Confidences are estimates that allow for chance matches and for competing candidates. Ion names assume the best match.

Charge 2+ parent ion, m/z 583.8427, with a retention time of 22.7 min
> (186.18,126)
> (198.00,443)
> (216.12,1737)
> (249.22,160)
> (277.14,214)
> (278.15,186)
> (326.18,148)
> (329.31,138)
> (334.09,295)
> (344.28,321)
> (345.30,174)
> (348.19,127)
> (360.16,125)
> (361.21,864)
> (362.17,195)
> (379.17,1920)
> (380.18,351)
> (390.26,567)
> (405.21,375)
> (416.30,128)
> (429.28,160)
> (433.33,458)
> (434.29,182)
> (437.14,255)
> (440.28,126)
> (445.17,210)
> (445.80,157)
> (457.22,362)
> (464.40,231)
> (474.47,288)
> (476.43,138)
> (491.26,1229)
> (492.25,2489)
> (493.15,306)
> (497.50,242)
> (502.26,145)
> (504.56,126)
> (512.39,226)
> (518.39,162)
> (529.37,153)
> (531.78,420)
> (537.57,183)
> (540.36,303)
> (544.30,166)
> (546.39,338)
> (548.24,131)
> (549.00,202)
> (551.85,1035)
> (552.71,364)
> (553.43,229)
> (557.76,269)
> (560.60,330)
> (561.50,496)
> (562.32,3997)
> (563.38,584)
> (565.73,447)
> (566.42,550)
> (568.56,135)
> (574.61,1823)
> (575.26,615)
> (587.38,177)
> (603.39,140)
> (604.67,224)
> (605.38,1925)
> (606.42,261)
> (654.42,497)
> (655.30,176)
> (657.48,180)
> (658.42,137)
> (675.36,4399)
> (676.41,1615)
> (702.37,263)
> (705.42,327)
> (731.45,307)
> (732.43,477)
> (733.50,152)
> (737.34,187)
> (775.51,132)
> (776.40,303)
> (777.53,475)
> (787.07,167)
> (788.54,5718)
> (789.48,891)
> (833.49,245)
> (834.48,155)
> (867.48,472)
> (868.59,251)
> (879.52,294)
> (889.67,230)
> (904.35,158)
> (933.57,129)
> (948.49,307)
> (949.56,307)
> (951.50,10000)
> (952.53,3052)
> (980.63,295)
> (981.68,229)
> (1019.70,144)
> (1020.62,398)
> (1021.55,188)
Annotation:
216.12  b2
361.21  b3-H2O
379.17  b3
380.18  b3 isotope
390.26  y4
491.26  y5
492.25  b4
493.15  b4 isotope
540.36  y10^2+
562.32  y6
563.38  y6 isotope
574.61  parent-H2O^2+
605.38  b5
606.42  b5 isotope
675.36  y7
676.41  b6
777.53  b7
788.54  y8
789.48  y8 isotope
949.56  b9
951.50  y9
952.53  y9 isotope
1020.62  b10
1021.55  b10 isotope
Peptide candidates:
1. SKYLIATTAAK (0.99)
PTMs: none | Chemical formula: C53H91N13O16 | Calculated monoisotopic mass: 1165.6707 Da | Precursor error: +0.1 ppm | Matched intensity: 70% | Bond coverage: 9 of 10 | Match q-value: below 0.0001 | Protein: DNA-directed RNA polymerase subunit omega (rpoZ, P66725) | Position in protein: 15-25 | Species: Staphylococcus aureus | Order not fixed by the main ion series: T8-A9

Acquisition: The sample is from Staphylococcus aureus subsp. aureus str. Newman. The sample: strain: Newman; material: cells; medium: chemically defined medium without methionine; treatment: methionine addition after methionine deprivation; dose: 10 mM methionine; time: 240 min after methionine addition; method: Orbitrap Elite, label-free. Digestion protease: trypsin. Precursor fragmentation: CID. The fragment scans are low resolution (about ±0.5 m/z).